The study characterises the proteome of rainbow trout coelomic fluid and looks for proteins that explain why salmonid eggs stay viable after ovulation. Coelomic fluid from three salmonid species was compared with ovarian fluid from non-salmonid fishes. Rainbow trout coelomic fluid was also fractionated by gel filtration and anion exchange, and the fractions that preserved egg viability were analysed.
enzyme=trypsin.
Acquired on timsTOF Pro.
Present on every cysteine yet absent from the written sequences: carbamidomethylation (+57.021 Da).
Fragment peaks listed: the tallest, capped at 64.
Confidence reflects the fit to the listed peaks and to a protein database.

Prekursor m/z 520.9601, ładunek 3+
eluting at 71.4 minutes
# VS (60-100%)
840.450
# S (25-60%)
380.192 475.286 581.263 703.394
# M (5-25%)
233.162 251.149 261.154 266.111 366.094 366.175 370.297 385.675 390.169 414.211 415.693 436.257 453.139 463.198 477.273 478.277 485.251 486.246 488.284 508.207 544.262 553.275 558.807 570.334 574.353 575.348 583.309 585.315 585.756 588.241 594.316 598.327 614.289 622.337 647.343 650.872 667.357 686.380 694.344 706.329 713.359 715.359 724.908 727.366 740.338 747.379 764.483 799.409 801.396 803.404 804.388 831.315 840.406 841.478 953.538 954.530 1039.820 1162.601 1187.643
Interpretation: LFIAYLHEVSQIK
Estimated probability: 99%
Alternatives: none in contention
Modified residues: none
Formula: C75H117N17O19
Intensity explained: 42%
Order not fixed by the main ion series: L1-F2, S10-K13
Marked peaks: [(475.286, "y4+"), (574.353, "y5+"), (703.394, "y6+"), (840.450, "y7+"), (953.538, "y8+"), (477.273, "y8++"), (558.807, "y9++"), (1187.643, "y10+"), (594.316, "y10++"), (650.872, "y11++"), (686.380, "y6-NH3+"), (585.315, "y10-H2O++"), (233.162, "a2+"), (366.175, "HEV internal"), (380.192, "LHE internal"), (414.211, "YLH internal"), (485.251, "AYLH internal")]